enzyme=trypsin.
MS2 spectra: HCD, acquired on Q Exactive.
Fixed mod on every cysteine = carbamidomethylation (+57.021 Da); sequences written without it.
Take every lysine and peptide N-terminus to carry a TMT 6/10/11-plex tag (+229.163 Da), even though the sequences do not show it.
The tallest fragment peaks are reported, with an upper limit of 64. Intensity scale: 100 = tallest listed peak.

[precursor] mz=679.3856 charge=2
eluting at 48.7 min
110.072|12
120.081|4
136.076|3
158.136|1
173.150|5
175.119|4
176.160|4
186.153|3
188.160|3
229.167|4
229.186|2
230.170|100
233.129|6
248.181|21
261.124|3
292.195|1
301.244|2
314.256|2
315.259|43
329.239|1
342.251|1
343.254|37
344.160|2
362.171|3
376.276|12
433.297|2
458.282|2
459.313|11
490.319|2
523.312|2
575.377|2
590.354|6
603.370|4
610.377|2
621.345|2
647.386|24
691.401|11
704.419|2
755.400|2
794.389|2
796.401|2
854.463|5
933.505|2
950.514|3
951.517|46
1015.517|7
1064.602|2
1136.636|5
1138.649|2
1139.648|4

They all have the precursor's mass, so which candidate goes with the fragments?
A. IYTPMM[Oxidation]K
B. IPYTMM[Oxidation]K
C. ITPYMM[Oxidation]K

B, peptide IPYTMM[Oxidation]K. Matches among the b and y ions: 5 for A, 7 for B and 5 for C.

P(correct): 95%
Close rivals: IPYTM[Oxidation]MK (5%)
Peak assignments, assuming the first: 136.076 -> imm. Y | 230.170 -> whole tag | 315.259 -> a1 | 343.254 -> b1 | 344.160 -> int. PYT-18 | 362.171 -> int. PYT | 376.276 -> y1 | 459.313 -> y2-64 | 523.312 -> y2 | 575.377 -> a3 | 590.354 -> y3-64 | 603.370 -> b3 | 647.386 -> precursor-64^2+ | 691.401 -> y4-64 | 704.419 -> b4 | 755.400 -> y4 | 854.463 -> y5-64 | 951.517 -> y6-64 | 1015.517 -> y6